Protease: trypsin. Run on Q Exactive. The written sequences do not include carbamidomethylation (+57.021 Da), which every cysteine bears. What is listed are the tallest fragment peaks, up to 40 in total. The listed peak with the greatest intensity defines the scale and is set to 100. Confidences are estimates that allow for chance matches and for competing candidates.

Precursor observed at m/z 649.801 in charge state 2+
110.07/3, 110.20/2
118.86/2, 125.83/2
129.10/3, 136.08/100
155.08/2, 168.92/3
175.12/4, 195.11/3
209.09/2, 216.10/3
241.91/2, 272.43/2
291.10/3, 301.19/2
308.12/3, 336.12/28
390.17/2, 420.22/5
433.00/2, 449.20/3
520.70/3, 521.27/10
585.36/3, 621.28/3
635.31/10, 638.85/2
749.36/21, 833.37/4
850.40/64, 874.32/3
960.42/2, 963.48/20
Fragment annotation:
y1 +R 175.12
y4 +GTS 420.22
y5 +T 521.27
y6 +N 635.31
y7 +N 749.36
y8 +T 850.40
y9 +I 963.48
b3 +DGY 336.12
b4 +I 449.20
y8-NH3 833.37
a3 308.12
internal TN 216.10
Imm-Y 136.08
Peptide: DGYITNNTGTSR
ID confidence: confident
Modified residues: none; Molecular formula: C52H83N17O22; Calculated monoisotopic mass: 1297.5899 Da; Bond coverage: 7 of 11; Neutral mass: 1297.587 Da